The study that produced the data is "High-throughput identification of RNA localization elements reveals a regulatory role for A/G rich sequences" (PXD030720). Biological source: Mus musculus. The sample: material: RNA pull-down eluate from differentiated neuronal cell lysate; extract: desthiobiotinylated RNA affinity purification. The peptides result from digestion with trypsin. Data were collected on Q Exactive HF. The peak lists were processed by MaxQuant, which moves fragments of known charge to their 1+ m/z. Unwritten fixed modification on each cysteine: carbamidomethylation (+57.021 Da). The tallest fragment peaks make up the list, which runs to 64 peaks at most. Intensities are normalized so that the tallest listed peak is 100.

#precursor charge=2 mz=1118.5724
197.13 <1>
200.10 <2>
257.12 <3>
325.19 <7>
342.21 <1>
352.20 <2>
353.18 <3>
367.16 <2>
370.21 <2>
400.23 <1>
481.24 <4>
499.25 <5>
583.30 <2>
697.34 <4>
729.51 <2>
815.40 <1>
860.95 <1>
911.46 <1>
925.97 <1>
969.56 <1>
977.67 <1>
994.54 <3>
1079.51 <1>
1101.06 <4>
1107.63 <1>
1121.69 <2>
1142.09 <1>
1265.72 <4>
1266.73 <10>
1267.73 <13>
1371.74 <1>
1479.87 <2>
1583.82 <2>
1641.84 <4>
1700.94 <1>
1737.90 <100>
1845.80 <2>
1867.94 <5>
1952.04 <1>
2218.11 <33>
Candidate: QAGIEPGPDTYLALLNAHAER
Conf.: 99%
PTMs: none; Formula: C98H154N28O32; Calculated monoisotopic mass: 2235.1284 Da; Explained intensity: 58%; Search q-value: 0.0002
Explained peaks:
197.13 <1> (?)
200.10 <2> (b(2))
257.12 <3> (b(3))
325.19 <7> (?)
342.21 <1> (a(4))
352.20 <2> (b(4)-H2O)
353.18 <3> (b(4)-NH3)
367.16 <2> (internal PGPD)
370.21 <2> (b(4))
400.23 <1> (?)
481.24 <4> (b(5)-H2O)
499.25 <5> (b(5))
583.30 <2> (y(5))
697.34 <4> (y(6))
729.51 <2> (?)
815.40 <1> (?)
860.95 <1> (y(16)-NH3 2+)
911.46 <1> (?)
925.97 <1> (?)
969.56 <1> (?)
977.67 <1> (?)
994.54 <3> (y(9))
1079.51 <1> (?)
1101.06 <4> (?)
1107.63 <1> (y(10))
1121.69 <2> (?)
1142.09 <1> (?)
1265.72 <4> (?)
1266.73 <10> (?)
1267.73 <13> (?)
1371.74 <1> (y(12))
1479.87 <2> (?)
1583.82 <2> (y(14))
1641.84 <4> (?)
1700.94 <1> (?)
1737.90 <100> (y(16))
1845.80 <2> (?)
1867.94 <5> (?)
1952.04 <1> (?)
2218.11 <33> (?)